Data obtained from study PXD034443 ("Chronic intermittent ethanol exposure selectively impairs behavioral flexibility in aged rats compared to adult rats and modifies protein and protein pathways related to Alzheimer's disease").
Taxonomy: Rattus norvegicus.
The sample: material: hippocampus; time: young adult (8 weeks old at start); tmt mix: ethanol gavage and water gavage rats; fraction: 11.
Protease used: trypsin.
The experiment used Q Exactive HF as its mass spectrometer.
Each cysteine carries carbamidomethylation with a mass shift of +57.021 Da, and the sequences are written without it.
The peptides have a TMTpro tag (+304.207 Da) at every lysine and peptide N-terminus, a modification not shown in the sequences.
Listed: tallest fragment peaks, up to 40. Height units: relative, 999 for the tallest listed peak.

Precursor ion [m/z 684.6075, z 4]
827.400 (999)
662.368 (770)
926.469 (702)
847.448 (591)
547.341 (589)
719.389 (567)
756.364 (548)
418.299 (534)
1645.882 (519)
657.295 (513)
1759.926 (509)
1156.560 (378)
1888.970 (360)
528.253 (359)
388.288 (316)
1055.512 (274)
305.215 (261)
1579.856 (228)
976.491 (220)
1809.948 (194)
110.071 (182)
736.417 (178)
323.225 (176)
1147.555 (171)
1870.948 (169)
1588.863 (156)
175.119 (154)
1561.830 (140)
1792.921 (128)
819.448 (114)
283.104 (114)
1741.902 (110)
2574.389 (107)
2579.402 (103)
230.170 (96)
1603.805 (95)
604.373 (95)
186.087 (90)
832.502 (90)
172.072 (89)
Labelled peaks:
175.119  y1 +R
528.253  y4 +SHE
657.295  y5 +E
756.364  y6 +V
827.400  y7 +A
926.469  y8 +V
1055.512  y9 +E
1156.560  y10 +T
1588.863  y11 +K
1645.882  y12 +G
1759.926  y13 +N
1888.970  y14 +E
418.299  b1 +L
547.341  b2 +E
662.368  b3 +D
719.389  b4 +G
847.448  b5 +Q
976.491  b6 +E
1147.555  b8 +NG
1579.856  b9 +K
1809.948  b11 +TE
1741.902  y13-H2O
1870.948  y14-H2O
1792.921  b11-NH3
819.448  a5
172.072  internal NG
186.087  internal GQ
604.373  internal NGK
110.071  immonium H
305.215  tag ion
Possible peptides:
  LEDGQENGKTEVAVESHER [0.99]
PTMs: only the fixed ones; Calculated mass: 2734.4019 Da; Precursor error: -0.4 ppm; Backbone bonds with an ion: 16 of 18; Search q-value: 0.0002; Protein's organism: Rattus norvegicus; Order not shown by the fragments: S16-E18